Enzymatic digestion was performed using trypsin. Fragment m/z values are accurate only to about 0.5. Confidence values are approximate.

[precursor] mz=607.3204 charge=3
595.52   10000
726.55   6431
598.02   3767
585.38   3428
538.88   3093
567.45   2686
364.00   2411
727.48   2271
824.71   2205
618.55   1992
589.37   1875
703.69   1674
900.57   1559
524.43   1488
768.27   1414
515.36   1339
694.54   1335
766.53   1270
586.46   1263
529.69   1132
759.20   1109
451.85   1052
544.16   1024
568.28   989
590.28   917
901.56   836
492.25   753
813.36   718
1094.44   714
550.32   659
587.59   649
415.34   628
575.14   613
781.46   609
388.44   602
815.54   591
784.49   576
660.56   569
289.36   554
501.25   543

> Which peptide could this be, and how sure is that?
- ATIEGLTSM[+15.9949]SSPQLVAAK [almost certain]

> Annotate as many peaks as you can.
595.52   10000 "?"
726.55   6431 "y7"
598.02   3767 "?"
585.38   3428 "b6"
538.88   3093 "b11-H2O 2+"
567.45   2686 "b6-H2O"
364.00   2411 "y7 2+"
727.48   2271 "y7 isotope"
824.71   2205 "y16 2+"
618.55   1992 "y12 2+"
589.37   1875 "?"
703.69   1674 "y14 2+"
900.57   1559 "y9"
524.43   1488 "y10 2+"
768.27   1414 "y15 2+"
515.36   1339 "y10-H2O 2+"
694.54   1335 "y14-H2O 2+"
766.53   1270 "b15 2+"
586.46   1263 "b6 isotope"
529.69   1132 "?"
759.20   1109 "?"
451.85   1052 "b9-H2O 2+"
544.16   1024 "?"
568.28   989 "b6-H2O isotope"
590.28   917 "?"
901.56   836 "y9 isotope"
492.25   753 "?"
813.36   718 "y8"
1094.44   714 "b11"
550.32   659 "?"
587.59   649 "?"
415.34   628 "b4"
575.14   613 "?"
781.46   609 "?"
388.44   602 "y4"
815.54   591 "y16-H2O 2+"
784.49   576 "?"
660.56   569 "b13 2+"
289.36   554 "y3"
501.25   543 "y5"

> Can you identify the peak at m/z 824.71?
The peak at m/z 824.71 belongs to y16 2+, i.e. the last 16 residues (IEGLTSMSSPQLVAAK), charge 2+.

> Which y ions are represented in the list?
y3, y4, y5, y7, y8, y9, y10, y12, y14, y15 and y16.